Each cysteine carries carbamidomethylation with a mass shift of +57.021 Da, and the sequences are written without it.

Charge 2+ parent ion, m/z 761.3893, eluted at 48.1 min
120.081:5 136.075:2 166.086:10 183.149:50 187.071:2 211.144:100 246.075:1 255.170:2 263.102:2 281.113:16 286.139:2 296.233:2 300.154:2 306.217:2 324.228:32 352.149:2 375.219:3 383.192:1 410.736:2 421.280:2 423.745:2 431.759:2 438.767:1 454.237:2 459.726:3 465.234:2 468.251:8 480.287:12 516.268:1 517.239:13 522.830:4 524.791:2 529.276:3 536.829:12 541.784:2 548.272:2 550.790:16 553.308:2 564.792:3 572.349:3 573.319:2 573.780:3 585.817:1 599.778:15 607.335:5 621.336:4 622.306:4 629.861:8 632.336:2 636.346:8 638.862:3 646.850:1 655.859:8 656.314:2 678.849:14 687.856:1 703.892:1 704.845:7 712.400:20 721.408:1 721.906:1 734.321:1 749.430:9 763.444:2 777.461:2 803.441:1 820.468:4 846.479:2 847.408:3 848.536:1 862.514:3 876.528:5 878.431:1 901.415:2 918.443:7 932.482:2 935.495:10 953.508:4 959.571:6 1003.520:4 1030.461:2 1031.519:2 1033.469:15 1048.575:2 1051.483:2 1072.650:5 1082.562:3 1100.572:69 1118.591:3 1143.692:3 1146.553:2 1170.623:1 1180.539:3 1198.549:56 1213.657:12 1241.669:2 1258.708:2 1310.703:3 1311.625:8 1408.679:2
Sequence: LPLPAERVT[Phospho]LADF
Conf.: almost certain
Elemental formula: C67H109N16O22P
Theoretical neutral mass: 1520.7640 Da
Matched intensity: 78%
Bonds covered: 12 of 12
Organism: Homo sapiens
Ions assigned: b2 211.144 | y10-H3PO4 1100.572 | y10 1198.549 | a2 183.149 | b3 324.228 | parent-H3PO4(2+) 712.400 | y10-H3PO4(2+) 550.790 | y2 281.113 | y10(2+) 599.778 | b12(2+) 678.849 | b9-H3PO4(2+) 480.287 | b10-H3PO4(2+) 536.829 | y11-H3PO4 1213.657 | y1 166.086 | y11 1311.625 | b12-H3PO4(2+) 629.861 | y12-H3PO4(2+) 655.859 | y12(2+) 704.845 | b9-H3PO4 959.571 | imm(F) 120.081 | y11-H3PO4(2+) 607.335 | b10-H3PO4 1072.650 | b8 876.528 | b11(2+) 621.336 | y9-H3PO4 1003.520 | b11-H3PO4(2+) 572.349 | y12-H3PO4 1310.703 | y10-H2O 1180.539 | b9(2+) 529.276 | b11-H3PO4 1143.692 | y5-H3PO4 548.272 | b3-H2O 306.217 | b7 777.461 | b11 1241.669 | int. AD 187.071 | y3 352.149 | y8-H3PO4 932.482 | y2-H2O 263.102 | y11(2+) 656.314 | int. LAD 300.154 | y4 465.234 | b4 421.280 | int. PAERV 553.308 | a3 296.233 | y7 901.415 | y12 1408.679 | int. PAER 454.237 | b12-H3PO4 1258.708 | y8 1030.461 | b8(2+) 438.767 | int. PAERVT[Phospho] 734.321 | y7-H3PO4 803.441 | a8 848.536 | b10 1170.623 | b10(2+) 585.817

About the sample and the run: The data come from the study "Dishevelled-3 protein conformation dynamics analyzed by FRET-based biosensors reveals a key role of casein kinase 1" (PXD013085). The sample derives from Homo sapiens. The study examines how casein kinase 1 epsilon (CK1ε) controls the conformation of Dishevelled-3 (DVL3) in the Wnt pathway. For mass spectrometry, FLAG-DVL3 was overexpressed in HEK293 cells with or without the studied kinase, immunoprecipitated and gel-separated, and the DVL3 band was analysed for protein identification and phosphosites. Sample conditions: strain: HEK293; material: immunoprecipitated FLAG-DVL3 gel band from cells; genotype: FLAG-DVL3 overexpression; extract: TiO2 phosphopeptide enrichment; method: nanoLC-MS/MS DDA HCD, 65 min gradient. The protease here was trypsin. MS/MS fragmentation: HCD.